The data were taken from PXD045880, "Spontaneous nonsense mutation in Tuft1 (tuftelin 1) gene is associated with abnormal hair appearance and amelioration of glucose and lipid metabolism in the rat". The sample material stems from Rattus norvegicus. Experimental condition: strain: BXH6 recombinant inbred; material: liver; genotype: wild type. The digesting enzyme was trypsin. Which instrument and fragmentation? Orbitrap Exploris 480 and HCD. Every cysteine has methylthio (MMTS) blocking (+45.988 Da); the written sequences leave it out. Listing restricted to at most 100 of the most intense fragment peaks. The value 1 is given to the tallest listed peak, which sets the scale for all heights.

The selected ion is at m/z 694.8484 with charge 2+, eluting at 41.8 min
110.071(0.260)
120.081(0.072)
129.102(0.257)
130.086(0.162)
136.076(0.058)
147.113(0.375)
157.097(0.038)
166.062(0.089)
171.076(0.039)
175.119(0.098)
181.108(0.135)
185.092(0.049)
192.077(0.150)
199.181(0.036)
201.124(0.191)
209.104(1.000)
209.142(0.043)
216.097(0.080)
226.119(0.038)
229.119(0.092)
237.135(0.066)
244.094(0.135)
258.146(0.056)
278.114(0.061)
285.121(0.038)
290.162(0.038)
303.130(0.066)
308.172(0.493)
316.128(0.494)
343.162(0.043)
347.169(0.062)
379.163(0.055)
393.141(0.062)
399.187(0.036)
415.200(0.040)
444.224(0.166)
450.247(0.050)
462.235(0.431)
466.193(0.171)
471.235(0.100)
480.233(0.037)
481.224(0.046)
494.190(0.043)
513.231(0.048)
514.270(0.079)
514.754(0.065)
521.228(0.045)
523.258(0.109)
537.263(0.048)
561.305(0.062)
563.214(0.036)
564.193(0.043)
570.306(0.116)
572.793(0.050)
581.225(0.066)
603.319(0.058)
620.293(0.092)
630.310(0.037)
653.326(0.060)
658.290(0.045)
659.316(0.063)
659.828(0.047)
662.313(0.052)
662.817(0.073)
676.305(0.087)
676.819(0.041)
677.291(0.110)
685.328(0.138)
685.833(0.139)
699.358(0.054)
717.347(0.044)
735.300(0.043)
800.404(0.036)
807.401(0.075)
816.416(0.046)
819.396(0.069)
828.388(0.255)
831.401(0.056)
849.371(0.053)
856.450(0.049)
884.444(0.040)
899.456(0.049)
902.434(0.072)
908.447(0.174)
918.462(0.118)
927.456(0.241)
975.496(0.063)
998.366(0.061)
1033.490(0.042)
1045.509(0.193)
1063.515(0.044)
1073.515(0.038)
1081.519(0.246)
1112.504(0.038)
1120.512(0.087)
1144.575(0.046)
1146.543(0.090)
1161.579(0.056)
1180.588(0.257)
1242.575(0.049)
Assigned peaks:
| m/z | ion |
|---|---|
| 462.24 | y3+ |
| 147.11 | y1+ |
| 129.10 | y1-H2O+ |
| 927.46 | b8+ |
| 201.12 | a2+ |
| 444.22 | y3-H2O+ |
| 130.09 | y1-NH3+ |
| 229.12 | b2+ |
| 258.15 | y2-H2O+ |
| 1242.58 | b10+ |
| 899.46 | a8+ |
| 800.40 | y6-H2O+ |
Likeliest peptide: VEEVNWVAWEK (70%); alternatively VEEVNWAVWEK (10%)
The order of two neighbouring residues is in doubt.
Neutral mass: 1387.682 Da